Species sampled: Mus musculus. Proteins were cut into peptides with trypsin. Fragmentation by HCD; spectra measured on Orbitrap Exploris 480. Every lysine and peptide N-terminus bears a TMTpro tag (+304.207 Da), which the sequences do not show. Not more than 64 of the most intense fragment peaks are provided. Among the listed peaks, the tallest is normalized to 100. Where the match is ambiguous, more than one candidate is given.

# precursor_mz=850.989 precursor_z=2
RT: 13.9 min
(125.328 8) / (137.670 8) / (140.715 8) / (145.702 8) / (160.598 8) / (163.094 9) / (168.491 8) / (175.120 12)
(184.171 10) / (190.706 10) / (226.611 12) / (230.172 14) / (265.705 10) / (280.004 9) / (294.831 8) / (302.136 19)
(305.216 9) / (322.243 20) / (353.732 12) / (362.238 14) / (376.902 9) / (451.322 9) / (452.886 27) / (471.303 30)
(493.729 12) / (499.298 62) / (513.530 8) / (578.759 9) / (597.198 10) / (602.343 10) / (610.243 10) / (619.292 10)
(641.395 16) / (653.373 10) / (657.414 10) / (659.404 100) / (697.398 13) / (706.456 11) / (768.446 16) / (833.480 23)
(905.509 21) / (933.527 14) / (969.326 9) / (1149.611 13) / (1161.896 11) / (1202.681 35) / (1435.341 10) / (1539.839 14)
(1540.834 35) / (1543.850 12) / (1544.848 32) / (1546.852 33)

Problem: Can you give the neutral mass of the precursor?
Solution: 1699.963 Da, obtained as 2 × (m/z − 1.00728).

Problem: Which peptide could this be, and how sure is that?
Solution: {"GHPTVHSETK": 0.99}

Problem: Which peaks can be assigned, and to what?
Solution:
499.298,b2
1202.681,y8
471.303,a2
905.509,y5
768.446,y4
933.527,b6
362.238,b1
1149.611,b8
697.398,b4
451.322,y1
305.216,intact tag

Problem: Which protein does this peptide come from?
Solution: Disintegrin and metalloproteinase domain-containing protein 11 (Adam11, Q9R1V4), residues 234 to 243.

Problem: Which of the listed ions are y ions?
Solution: y1, y4, y5 and y8.

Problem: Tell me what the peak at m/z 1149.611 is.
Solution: Peak m/z 1149.611 -> b8: the first 8 residues (GHPTVHSE), charge 1+.

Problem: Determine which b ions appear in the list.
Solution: b1, b2, b4, b6 and b8.